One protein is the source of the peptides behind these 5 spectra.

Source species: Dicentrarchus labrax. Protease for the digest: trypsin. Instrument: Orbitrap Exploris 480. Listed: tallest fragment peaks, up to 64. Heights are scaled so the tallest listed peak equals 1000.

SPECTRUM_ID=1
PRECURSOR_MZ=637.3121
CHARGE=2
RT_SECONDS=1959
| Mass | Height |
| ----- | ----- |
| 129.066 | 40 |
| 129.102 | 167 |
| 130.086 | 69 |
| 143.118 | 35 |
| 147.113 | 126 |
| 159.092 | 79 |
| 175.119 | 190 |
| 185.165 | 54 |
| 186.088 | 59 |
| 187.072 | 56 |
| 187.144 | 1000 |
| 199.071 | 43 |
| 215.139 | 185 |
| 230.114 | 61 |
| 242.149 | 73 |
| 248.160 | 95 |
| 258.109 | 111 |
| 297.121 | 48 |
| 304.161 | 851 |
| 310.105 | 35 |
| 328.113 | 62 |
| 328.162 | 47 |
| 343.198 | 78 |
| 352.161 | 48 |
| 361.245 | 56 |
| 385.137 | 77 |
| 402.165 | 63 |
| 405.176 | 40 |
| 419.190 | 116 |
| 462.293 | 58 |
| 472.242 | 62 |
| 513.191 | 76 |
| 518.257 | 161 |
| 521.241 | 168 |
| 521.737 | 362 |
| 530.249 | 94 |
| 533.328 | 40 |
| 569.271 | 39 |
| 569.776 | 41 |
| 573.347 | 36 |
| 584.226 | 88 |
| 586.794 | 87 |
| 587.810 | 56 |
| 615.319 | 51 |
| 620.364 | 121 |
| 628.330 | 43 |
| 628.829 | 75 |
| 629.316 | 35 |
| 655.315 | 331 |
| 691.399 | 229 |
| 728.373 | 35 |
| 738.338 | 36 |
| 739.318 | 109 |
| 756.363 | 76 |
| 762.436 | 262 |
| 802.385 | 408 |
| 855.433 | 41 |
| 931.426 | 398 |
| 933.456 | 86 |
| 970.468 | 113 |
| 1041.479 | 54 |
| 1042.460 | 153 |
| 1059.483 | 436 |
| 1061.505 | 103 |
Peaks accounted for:
  175.119 y1
  304.161 y2
  419.190 y3
  518.257 y4
  655.315 y5
  328.162 y5^2+
  802.385 y6
  931.426 y7
  1059.483 y8
  530.249 y8^2+
  586.794 y9^2+
  215.139 b2
  343.198 b3
  472.242 b4
  756.363 b6
  855.433 b7
  970.468 b8
  402.165 y3-17
  1041.479 y8-18
  1042.460 y8-17
  521.241 y8-18^2+
  521.737 y8-17^2+
  187.144 a2
  728.373 a6
  230.114 internal QE-28
  242.149 internal LQ
  258.109 internal QE
  352.161 internal HVD
  405.176 internal QEF
Likeliest peptide: TLQEFHVDER [99%]

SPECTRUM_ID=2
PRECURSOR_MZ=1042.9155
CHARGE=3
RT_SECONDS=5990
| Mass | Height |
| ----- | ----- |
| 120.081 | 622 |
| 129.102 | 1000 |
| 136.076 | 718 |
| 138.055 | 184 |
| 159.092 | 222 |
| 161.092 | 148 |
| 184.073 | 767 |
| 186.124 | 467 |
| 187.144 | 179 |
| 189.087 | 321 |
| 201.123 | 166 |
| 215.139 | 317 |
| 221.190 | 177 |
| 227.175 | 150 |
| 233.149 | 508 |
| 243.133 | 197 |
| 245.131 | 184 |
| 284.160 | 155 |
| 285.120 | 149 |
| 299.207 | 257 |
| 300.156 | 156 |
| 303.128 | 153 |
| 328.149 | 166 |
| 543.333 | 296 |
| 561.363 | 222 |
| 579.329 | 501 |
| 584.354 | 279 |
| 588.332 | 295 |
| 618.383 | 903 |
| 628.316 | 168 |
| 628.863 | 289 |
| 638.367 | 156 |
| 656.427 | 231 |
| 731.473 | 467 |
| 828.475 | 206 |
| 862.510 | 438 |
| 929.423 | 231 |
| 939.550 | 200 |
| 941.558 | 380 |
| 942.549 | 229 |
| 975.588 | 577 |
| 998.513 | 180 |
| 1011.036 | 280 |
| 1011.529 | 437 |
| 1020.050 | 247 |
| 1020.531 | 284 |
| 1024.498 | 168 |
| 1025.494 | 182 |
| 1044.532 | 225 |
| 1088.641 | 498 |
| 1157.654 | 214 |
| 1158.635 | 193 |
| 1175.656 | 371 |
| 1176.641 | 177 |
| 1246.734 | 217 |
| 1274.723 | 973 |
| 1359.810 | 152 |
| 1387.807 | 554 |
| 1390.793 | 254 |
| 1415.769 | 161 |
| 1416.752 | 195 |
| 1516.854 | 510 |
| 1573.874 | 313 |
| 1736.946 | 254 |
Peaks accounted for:
  233.149 y2
  561.363 y5
  618.383 y6
  731.473 y7
  862.510 y8
  975.588 y9
  1390.793 y13
  201.123 b2
  584.354 b5
  828.475 b7
  941.558 b8
  1088.641 b9
  1175.656 b10
  588.332 b10^2+
  1274.723 b11
  1387.807 b12
  1516.854 b13
  1573.874 b14
  1736.946 b15
  1020.050 b18^2+
  215.139 y2-18
  284.160 b5-17^2+
  1157.654 b10-18
  1158.635 b10-17
  579.329 b10-18^2+
  628.863 b11-18^2+
  1011.036 b18-18^2+
  1011.529 b18-17^2+
  1246.734 a11
  1359.810 a12
  161.092 internal ST-28
  186.124 internal GK
  189.087 internal ST
  227.175 internal IL
  243.133 internal IE
  245.131 internal PF
  285.120 internal SNT-18
  299.207 internal LGK
  300.156 internal IEG
  303.128 internal SNT
  120.081 immonium F
  136.076 immonium Y
Likeliest peptide: LSINRPFLFSVIEGYSNTILMLGKISTL [99%]

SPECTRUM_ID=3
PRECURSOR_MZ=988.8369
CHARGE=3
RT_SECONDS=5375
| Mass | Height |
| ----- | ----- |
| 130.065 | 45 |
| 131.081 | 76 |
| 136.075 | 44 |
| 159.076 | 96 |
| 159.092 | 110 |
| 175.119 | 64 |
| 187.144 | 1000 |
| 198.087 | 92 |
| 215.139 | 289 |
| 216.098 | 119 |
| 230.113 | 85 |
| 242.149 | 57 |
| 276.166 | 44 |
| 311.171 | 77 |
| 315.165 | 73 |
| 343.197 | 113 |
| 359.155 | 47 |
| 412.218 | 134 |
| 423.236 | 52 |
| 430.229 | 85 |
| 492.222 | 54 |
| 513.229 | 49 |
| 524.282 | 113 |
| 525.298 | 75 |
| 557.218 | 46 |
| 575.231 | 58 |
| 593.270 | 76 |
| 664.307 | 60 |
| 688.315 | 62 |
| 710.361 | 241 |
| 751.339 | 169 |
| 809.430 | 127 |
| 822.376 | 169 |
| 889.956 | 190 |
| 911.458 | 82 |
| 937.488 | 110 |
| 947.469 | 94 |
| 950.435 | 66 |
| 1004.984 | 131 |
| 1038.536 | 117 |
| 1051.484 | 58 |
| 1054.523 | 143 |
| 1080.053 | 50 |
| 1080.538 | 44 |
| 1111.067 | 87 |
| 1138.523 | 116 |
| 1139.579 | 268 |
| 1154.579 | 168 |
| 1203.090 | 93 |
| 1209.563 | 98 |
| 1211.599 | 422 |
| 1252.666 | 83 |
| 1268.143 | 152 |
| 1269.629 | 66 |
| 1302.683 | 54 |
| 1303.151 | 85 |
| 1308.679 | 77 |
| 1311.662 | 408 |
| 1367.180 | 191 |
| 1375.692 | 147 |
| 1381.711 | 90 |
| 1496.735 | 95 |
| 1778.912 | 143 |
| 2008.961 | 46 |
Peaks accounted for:
  175.119 y1
  276.166 y2
  423.236 y3
  524.282 y4
  710.361 y5
  809.430 y6
  937.488 y7
  1038.536 y8
  1139.579 y9
  1252.666 y10
  1381.711 y11
  1496.735 y12
  1778.912 y15
  889.956 y15^2+
  947.469 y16^2+
  2008.961 y17
  1004.984 y17^2+
  1054.523 y18^2+
  1111.067 y19^2+
  1154.579 y20^2+
  1211.599 y21^2+
  1268.143 y22^2+
  1311.662 y23^2+
  1375.692 y24^2+
  215.139 b2
  343.197 b3
  430.229 b4
  1203.090 y21-17^2+
  1303.151 y23-17^2+
  1367.180 y24-17^2+
  412.218 b4-18
  525.298 b5-18
  187.144 a2
  198.087 internal QS-18
  216.098 internal QS
  230.113 internal TQ
  242.149 internal LQ
  315.165 internal SIN
  159.092 immonium W
Likeliest peptide: TLQSINSLVDDGPKDEITTQVWTFTR [99%]

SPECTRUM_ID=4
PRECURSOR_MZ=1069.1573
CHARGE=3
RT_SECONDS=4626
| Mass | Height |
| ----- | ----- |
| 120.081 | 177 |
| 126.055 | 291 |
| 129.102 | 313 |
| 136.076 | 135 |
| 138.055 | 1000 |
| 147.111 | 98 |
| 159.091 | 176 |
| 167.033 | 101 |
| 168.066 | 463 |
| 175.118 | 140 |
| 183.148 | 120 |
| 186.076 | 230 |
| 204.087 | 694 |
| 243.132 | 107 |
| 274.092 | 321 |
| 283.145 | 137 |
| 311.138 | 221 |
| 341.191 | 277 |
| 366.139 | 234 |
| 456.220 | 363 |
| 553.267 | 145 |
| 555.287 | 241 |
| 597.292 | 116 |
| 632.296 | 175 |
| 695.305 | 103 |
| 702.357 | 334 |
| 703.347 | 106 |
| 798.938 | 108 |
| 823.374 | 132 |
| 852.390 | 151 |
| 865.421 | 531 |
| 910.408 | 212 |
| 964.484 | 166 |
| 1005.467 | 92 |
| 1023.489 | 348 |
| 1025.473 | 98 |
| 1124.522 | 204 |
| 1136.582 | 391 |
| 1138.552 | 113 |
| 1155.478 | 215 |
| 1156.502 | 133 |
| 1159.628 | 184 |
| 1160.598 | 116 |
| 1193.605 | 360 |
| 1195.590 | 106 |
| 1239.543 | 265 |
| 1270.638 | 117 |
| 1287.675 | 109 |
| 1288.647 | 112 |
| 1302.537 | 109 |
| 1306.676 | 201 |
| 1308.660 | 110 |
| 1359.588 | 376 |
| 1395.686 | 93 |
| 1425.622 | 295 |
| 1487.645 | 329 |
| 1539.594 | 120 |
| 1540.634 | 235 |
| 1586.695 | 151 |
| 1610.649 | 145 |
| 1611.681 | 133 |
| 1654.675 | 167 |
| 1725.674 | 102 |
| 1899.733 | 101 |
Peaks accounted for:
  147.111 y1
  341.191 y3
  456.220 y4
  555.287 y5
  702.357 y6
  865.421 y7
  964.484 y8
  1124.522 y9
  1239.543 y10
  1425.622 y12
  1540.634 y13
  1654.675 y14
  823.374 b7
  910.408 b8
  1023.489 b9
  1136.582 b10
  1193.605 b11
  597.292 b11^2+
  1306.676 b12
  129.102 y1-18
  1005.467 b9-18
  283.145 internal YF-28
  311.138 internal YF
  120.081 immonium F
  136.076 immonium Y
Likeliest peptide: KTAC[Carbamidomethyl]SFQSLLGLSSANDGEDC[Carbamidomethyl]VYFVDGHK [99%]

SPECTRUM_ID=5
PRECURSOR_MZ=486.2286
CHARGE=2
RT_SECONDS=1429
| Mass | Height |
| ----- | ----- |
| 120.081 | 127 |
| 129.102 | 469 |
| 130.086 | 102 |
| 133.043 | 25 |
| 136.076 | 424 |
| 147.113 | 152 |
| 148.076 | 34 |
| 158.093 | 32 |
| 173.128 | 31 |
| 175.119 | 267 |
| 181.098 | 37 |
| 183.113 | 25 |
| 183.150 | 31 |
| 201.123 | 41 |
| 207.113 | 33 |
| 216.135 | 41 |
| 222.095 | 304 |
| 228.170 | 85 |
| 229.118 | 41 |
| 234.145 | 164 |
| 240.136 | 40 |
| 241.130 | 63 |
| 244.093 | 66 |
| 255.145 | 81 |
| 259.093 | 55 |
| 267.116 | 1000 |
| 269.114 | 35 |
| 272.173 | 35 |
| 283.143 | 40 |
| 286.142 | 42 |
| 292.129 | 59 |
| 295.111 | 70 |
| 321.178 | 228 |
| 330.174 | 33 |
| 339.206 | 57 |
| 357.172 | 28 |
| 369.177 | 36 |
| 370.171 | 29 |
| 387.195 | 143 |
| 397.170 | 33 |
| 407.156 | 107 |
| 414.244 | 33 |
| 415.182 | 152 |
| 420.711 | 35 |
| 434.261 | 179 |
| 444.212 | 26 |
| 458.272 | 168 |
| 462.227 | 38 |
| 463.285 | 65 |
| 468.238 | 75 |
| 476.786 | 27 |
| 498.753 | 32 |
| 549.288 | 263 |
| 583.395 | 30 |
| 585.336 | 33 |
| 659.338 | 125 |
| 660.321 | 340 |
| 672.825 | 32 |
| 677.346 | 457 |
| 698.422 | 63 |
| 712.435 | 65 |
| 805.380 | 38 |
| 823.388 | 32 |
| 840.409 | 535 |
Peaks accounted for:
  147.113 y1
  234.145 y2
  321.178 y3
  434.261 y4
  549.288 y5
  677.346 y6
  840.409 y7
  420.711 y7^2+
  295.111 b2
  129.102 y1-18
  130.086 y1-17
  216.135 y2-18
  659.338 y6-18
  660.321 y6-17
  330.174 y6-18^2+
  823.388 y7-17
  267.116 a2
  173.128 internal LS-28
  183.113 internal LS-18
  201.123 internal LS
  229.118 internal DL
  244.093 internal QD
  292.129 internal YQ
  407.156 internal YQD
  444.212 internal QDLS
  136.076 immonium Y
Likeliest peptide: MYQDLSSK [99%]
Likely co-fragmented peptide: TREVVLPR (2+, m/z 485.30): y1 175.119, y2 272.173, b3 387.195, y5 583.395, b5 585.336, b6 698.422, y6 712.435

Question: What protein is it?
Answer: Angiotensinogen (agt, A0A8C4E112).

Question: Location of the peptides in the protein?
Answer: MYQDLSSK (99-106), KTACSFQSLLGLSSANDGEDCVYFVDGHK (133-161), TLQSINSLVDDGPKDEITTQVWTFTR (165-190), TLQEFHVDER (273-282), LSINRPFLFSVIEGYSNTILMLGKISTL (435-462).

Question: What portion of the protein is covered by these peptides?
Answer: 22% of the protein: 101 of 462 residues.